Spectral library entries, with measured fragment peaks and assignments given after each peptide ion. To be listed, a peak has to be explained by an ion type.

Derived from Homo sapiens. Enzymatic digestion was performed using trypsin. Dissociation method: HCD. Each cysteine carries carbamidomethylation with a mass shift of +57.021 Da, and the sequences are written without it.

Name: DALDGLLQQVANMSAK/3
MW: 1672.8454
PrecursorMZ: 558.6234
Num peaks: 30
129.102 31 y1-H2O+
130.086 18 y1-NH3+
147.113 36 y1+
159.077 97 a2+
187.071 65 b2+
201.123 41 y2-NH3+
218.150 21 y2+
272.160 5 a3+
284.196 6 internal GLL
285.155 5 internal VAN
286.140 66 internal LDG
299.173 4 internal QVA
300.156 16 b3+
305.183 31 y3+
370.212 4 internal LQQ
399.223 14 internal LDGL
436.225 17 y4+
454.199 5 b5-H2O+
472.203 20 b5+
533.238 10 y5-NH3+
550.265 26 y5+
567.276 4 b6-H2O+
585.287 29 b6+
621.303 100 y6+
698.369 6 b7+
720.371 53 y7+
831.404 27 y8-NH3+
848.430 35 y8+
959.469 18 y9-NH3+
1089.574 6 y10+
Match confidence: secure, 99%